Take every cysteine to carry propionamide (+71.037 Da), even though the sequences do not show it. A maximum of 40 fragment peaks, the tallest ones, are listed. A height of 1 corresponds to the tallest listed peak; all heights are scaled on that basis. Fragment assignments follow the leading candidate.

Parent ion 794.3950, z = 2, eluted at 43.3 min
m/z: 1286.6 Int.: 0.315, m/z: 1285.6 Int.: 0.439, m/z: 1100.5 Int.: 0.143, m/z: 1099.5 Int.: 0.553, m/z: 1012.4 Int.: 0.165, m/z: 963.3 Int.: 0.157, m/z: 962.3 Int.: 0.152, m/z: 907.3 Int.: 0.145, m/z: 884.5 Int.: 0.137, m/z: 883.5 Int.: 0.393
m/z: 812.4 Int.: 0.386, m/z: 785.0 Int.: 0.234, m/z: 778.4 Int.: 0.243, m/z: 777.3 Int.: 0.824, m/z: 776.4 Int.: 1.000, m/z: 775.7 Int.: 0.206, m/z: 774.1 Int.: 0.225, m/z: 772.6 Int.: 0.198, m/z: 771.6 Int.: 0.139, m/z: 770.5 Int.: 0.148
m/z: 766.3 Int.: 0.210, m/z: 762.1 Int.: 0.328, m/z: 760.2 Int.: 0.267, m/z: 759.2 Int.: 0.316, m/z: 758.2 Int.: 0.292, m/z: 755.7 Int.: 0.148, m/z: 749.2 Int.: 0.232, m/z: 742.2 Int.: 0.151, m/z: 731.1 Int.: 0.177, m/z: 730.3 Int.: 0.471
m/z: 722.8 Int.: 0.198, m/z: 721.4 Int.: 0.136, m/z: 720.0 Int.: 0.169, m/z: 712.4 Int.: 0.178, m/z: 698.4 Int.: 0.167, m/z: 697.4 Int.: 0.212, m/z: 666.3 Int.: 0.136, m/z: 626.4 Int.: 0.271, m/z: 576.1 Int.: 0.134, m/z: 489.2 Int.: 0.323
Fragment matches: 776.4 = b6 | 1099.5 = y11 | 1285.6 = y12 | 883.5 = y9 | 812.4 = y8 | 489.2 = b3 | 759.2 = b6-NH3 | 1286.6 = y12 M+1 | 758.2 = b6-H2O | 626.4 = y6 | 697.4 = y7 | 1012.4 = y10 | 962.3 = b8 | 1100.5 = y11 M+1 | 884.5 = y9 M+1 | 576.1 = b4
Best hit: CQWSEADAPLAVVK
Match probability: 99%
PTMs: only the fixed ones
Molecular formula: C70H110N18O22S
Share of listed intensity explained: 49%
Residues whose order the peaks leave open: C1-Q2, P9-K14

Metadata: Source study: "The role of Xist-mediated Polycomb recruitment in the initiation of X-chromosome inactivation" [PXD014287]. Sampled organism(s): Mus musculus. About 500 million differentiated ES cells were formaldehyde cross-linked, lysed and sonicated. Xist RNA was captured by ChIRP with biotinylated probes. Bound proteins were separated by bis-tris SDS-PAGE and analysed by LC-MS/MS on an LTQ Orbitrap Velos, searched with Byonic. Sample details: strain: male embryonic stem cells, Xist-TetOP; material: differentiating embryonic stem cells; treatment: doxycycline (Xist induction); dose: 1.5 µg/ml; time: day 3 of differentiation; medium: LIF withdrawal differentiation medium (DMEM, 10% FBS); extract: Xist ChIRP pull-down, SDS-PAGE separated. Protein digestion was performed with trypsin. The data come from LTQ Orbitrap Velos. The fragment scans are low resolution (about ±0.5 m/z).